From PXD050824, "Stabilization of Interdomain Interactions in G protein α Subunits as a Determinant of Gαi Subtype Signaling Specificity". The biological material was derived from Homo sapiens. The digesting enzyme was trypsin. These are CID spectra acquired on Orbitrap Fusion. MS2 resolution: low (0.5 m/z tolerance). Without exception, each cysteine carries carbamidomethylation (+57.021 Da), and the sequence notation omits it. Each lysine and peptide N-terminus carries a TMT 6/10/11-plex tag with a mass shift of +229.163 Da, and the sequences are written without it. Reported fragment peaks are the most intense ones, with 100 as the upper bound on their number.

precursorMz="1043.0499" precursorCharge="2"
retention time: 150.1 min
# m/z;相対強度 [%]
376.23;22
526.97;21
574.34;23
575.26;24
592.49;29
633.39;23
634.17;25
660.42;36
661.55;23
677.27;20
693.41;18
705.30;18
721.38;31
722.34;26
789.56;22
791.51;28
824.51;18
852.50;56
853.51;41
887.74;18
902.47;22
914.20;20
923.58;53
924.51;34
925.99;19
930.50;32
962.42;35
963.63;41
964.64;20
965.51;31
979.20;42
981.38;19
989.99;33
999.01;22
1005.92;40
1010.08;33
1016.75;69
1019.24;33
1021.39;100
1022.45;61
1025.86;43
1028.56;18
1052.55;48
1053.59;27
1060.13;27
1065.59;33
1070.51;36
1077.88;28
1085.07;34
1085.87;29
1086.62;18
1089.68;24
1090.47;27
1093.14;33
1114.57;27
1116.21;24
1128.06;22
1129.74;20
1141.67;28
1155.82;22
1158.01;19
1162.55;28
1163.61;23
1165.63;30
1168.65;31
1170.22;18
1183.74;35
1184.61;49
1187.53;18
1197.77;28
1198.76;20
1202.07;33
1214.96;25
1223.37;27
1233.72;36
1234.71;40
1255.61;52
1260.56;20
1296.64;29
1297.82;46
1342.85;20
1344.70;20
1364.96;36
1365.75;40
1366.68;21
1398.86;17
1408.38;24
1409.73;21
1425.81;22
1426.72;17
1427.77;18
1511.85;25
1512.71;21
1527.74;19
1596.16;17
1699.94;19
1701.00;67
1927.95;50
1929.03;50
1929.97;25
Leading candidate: GVSTFMAEMLETASILR (confident)
Modifications: only the fixed ones; Chemical formula: C88[13C]4H154N21[15N]O28S2; Error: +0.2 ppm; Matched intensity: 22%; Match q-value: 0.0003; Protein match: DNA mismatch repair protein Msh2 (MSH2, P43246); Protein positions: 721-737; Precursor neutral mass: 2084.085 Da
Ion assignments:
| m/z | ion |
|---|---|
| 852.50 | b6+ |
| 923.58 | b7+ |
| 1052.55 | b8+ |
| 1233.72 | y11+ |
| 660.42 | y6+ |
| 1183.74 | b9+ |
| 924.51 | b7+ iso1 |
| 721.38 | b5+ |
| 1165.63 | b9-H2O+ |
| 1296.64 | b10+ |
| 1162.55 | y10+ |
| 1053.59 | b8+ iso1 |
| 1511.85 | y13+ |
| 1163.61 | y10+ iso1 |
| 574.34 | b4+ |
| 789.56 | y7+ |
| 902.47 | y8+ |
| 1425.81 | b11+ |
| 1512.71 | y13+ iso1 |
| 1699.94 | y15+ |
| 824.51 | a6+ |
| 693.41 | a5+ |
| 1426.72 | b11+ iso1 |